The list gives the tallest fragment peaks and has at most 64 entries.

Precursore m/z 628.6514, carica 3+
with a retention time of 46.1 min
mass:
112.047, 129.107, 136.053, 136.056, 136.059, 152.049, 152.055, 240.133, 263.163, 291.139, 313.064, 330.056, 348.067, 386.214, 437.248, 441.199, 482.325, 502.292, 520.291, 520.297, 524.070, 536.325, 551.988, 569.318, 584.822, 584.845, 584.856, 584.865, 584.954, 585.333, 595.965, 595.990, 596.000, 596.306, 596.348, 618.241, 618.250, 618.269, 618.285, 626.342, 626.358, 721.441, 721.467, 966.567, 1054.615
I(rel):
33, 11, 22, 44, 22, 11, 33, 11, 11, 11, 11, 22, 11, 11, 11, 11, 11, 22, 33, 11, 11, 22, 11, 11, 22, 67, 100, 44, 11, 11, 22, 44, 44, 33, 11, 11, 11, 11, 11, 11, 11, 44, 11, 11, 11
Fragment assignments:
- 721.44: y7
- 536.33: y10++ +PPR
- 584.86: y11++ +P
- 240.13: b2 +(-17.03)-QK
- 1054.62: y10-NH3
- 626.36: y12-H3PO4++
- 437.25: b4-H3PO4
- 618.27: b5-H3PO4
- 595.99: p-H3PO4+++
Peptide: (-17.03)-QKS(+79.97)KT(+79.97)PPPRPAAPPLR
Probability: 90%
Other possibilities: nothing close
Modified residues: cyclisation to pyroglutamate on the N-terminus, phosphorylation on S3 and phosphorylation on T5; Calculated mass: 1882.9220 Da; Precursor error: +5.5 ppm; Matched intensity: 27%; Backbone bonds with an ion: 4 of 15; Organism: Chlamydomonas reinhardtii; Measured neutral mass: 1882.932 Da

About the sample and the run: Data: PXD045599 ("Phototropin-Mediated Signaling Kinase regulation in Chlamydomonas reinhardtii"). Sample source (organism): Chlamydomonas reinhardtii. Peptides were produced with trypsin as the protease. Measurements were performed with TripleTOF 5600 as the instrument.